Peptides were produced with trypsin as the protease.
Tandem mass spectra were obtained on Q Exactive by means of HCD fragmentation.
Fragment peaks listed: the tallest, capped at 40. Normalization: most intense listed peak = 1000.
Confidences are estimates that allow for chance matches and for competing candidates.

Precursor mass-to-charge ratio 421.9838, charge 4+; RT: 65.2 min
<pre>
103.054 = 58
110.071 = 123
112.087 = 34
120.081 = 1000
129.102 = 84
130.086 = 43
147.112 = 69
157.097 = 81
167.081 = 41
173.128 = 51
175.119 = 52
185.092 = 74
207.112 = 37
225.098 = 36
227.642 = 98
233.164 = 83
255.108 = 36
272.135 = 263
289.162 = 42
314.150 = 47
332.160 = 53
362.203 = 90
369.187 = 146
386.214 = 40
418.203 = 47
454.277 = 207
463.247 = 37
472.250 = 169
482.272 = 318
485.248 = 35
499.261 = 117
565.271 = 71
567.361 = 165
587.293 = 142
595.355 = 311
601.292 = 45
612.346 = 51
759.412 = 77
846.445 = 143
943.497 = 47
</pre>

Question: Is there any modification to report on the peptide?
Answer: No.

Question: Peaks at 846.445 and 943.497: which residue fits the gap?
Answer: The gap is 97.052, which matches proline (P), residue mass 97.053.

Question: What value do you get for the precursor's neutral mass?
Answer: 1683.906 Da [(m/z − 1.00728) × 4].

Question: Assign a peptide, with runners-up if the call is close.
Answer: RDPILFPSFIHSQK
Confidence in the match: almost certain

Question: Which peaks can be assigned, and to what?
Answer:
- immonium F, 120.08
- b4, 482.27
- b5, 595.36
- b2, 272.14
- a4, 454.28
- y8++, 472.25
- a5, 567.36
- b3, 369.19
- y7, 846.45
- immonium H, 110.07
- y4, 499.26
- y3, 362.20
- y1-H2O, 129.10
- internal-PS-CO, 157.10
- y6, 759.41
- internal-PS, 185.09
- y1, 147.11
- internal-FPS, 332.16
- y5, 612.35
- y8, 943.50
- internal-FPS-H2O, 314.15
- y1-NH3, 130.09
- internal-PS-H2O, 167.08
- y8-H2O++, 463.25
- internal-HS, 225.10
- b2-NH3, 255.11
- internal-SFIH, 485.25
- immonium R-NH3, 112.09

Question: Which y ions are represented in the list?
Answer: y1, y3, y4, y5, y6, y7 and y8.

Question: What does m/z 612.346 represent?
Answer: The m/z 612.346 peak is y5, meaning the last 5 residues (IHSQK), charge 1+.

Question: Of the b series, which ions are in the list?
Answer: b2, b3, b4 and b5.

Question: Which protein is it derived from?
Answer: Catalase (CAT, P04040, Homo sapiens), residues 156 to 169.